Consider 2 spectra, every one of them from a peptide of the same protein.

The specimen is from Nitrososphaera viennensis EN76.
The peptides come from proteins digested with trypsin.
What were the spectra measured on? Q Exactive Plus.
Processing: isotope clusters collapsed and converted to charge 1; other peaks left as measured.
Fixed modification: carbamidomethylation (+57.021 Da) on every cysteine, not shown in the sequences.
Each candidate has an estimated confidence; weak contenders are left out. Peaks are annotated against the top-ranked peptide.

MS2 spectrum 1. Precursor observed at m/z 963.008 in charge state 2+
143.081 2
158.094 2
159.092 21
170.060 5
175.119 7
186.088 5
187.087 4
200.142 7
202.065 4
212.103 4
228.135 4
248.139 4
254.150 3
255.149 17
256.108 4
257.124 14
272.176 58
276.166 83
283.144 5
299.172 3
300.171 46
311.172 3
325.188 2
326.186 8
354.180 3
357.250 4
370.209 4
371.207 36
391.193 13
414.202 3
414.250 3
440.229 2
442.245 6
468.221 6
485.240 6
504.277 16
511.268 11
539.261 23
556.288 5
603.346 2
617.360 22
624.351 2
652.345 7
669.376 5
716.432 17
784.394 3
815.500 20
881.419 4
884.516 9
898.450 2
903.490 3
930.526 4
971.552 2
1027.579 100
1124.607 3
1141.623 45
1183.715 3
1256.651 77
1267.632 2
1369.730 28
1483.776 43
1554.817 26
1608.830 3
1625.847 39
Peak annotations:
- y1 +R, 175.119
- y2 +T, 276.166
- y3 +D, 391.193
- y4 +L, 504.277
- y5 +I, 617.360
- y6 +V, 716.432
- y7 +V, 815.500
- y8 +D, 930.526
- y9 +P, 1027.579
- y10 +N, 1141.623
- y11 +D, 1256.651
- y12 +L, 1369.730
- y13 +N, 1483.776
- y14 +A, 1554.817
- y15 +A, 1625.847
- b2 +WL, 300.171
- b3 +A, 371.207
- b4 +A, 442.245
- b5 +N, 556.288
- b6 +L, 669.376
- b7 +D, 784.394
- b8 +N, 898.450
- y1-NH3, 158.094
- y10-NH3, 1124.607
- y15-NH3, 1608.830
- b5-NH3, 539.261
- b6-NH3, 652.345
- b8-NH3, 881.419
- a2, 272.176
- a4, 414.250
- AA internal, 143.081
- AN internal, 186.088
- NP internal, 212.103
- NL internal, 228.135
- AAN internal, 257.124
- ANL internal, 299.172
- LAAN internal, 370.209
- immonium W, 159.092
Top candidate: WLAANLDNPDVVILDTR (high)

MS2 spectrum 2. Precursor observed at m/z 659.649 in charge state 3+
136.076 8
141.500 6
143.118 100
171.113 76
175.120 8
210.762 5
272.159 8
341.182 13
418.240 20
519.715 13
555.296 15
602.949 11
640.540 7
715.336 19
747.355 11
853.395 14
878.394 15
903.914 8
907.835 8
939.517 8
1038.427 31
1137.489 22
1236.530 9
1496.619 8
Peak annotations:
- y1 +R, 175.120
- y4 +SGV, 418.240
- y5 +H, 555.296
- y6 +C, 715.336
- y7 +Y, 878.394
- y8 +C, 1038.427
- y8(2+), 519.715
- y9 +V, 1137.489
- y12(2+) +KEV, 747.355
- y14(2+) +PD, 853.395
- y15(2+) +T, 903.914
- y15(3+), 602.949
- b2 +GI, 171.113
- b3 +T, 272.159
- b9, 939.517
- a2, 143.118
- PDK internal, 341.182
- immonium Y, 136.076
Top candidate: GITPDKEVVCYCHSGVR (high)

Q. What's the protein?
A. Putative Rhodanese-related sulfurtransferase (NVIE_000310, A0A060HBQ7).

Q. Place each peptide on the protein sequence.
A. WLAANLDNPDVVILDTR (9-25), GITPDKEVVCYCHSGVR (206-222).

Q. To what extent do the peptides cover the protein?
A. The sequence coverage is 34 of 256 residues, equal to 13%.